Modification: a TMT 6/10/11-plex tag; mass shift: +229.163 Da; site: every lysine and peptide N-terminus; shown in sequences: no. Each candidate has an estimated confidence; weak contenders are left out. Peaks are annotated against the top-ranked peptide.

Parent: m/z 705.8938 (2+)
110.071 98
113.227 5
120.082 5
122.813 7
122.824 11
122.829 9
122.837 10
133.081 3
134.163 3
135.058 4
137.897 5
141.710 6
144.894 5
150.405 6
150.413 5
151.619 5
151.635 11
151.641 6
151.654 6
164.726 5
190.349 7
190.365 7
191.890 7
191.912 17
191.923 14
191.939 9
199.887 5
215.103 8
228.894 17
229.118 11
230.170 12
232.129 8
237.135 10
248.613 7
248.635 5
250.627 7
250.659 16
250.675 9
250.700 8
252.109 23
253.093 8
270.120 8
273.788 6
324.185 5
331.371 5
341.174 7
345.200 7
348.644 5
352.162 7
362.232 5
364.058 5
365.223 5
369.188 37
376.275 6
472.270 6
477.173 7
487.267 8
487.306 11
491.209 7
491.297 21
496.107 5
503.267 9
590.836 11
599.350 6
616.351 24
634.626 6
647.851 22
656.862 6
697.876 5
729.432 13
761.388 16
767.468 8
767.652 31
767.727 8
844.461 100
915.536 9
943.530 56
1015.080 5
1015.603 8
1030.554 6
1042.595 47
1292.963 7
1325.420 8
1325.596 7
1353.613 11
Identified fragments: 232.129 is y2+ +NV; 369.188 is y3+ +H; 345.200 is b1+ +D; 503.267 is b3+ +GT; 616.351 is b4+ +L; 729.432 is b5+ +I; 844.461 is b6+ +D; 943.530 is b7+ +V; 1042.595 is b8+ +V; 215.103 is y2-NH3+; 352.162 is y3-NH3+; 915.536 is a7+; 229.118 is ID internal; 237.135 is VH internal; 252.109 is HN internal; 110.071 is immonium H; 230.170 is whole tag
Best match: DGTLIDVVHNV, 0.99
Backbone bonds with an ion: 8 of 10
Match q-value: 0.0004
Stretches of unproven order: G2-T3, N10-V11

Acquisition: Sampled organism(s): Lacticaseibacillus rhamnosus. Sample details: strain: BS-Pro-8 (KCTC 15876BP); material: bacterial vesicles (extracellular vesicles and cell-derived vesicles, pooled); method: TMT 6-plex, nano-LC C18, Orbitrap Exploris 480; tmt channels: extracellular vesicles and cell-derived vesicles. The digest was prepared with trypsin. Which fragmentation method? HCD.